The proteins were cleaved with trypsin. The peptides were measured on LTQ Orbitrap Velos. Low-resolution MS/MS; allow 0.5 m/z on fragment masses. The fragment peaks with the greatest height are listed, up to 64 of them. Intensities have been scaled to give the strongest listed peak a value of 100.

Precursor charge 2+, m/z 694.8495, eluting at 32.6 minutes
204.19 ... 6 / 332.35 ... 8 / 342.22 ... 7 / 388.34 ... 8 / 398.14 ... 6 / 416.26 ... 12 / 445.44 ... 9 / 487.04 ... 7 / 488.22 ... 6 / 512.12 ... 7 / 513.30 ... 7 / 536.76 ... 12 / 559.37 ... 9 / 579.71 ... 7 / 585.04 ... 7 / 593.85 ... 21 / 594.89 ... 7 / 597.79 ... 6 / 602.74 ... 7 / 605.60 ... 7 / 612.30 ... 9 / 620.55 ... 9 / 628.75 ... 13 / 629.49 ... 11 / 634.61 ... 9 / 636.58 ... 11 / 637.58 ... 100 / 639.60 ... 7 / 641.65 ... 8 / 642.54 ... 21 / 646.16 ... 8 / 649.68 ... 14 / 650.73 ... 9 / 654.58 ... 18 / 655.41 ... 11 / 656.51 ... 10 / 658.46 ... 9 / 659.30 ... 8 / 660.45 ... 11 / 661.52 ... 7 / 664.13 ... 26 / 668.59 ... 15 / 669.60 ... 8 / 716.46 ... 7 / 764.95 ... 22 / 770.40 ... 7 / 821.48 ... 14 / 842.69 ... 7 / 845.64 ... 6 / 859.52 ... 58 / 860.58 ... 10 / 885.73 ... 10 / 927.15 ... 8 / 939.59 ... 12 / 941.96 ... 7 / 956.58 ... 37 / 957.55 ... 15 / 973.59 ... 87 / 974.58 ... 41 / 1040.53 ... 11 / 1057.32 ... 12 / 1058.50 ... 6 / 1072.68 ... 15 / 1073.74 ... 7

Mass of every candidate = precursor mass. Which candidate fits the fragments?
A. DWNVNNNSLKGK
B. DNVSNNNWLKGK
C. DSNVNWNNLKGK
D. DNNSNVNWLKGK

DSNVNWNNLKGK, option C. Matched b and y ions by option: 10 for A, 9 for B, 14 for C and 5 for D.

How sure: 0.99
Ion assignments:
ion	m/z
y2	204.19
y3	332.35
b4-H2O	398.14
b4	416.26
y4	445.44
b5-H2O	512.12
y9^2	536.76
y5	559.37
y11^2	637.58
b6	716.46
y7	859.52
y7 M+1	860.58
y8-NH3	956.58
y8-NH3 M+1	957.55
y8	973.59
y8 M+1	974.58
b9-NH3	1040.53
y9	1072.68
y9 M+1	1073.74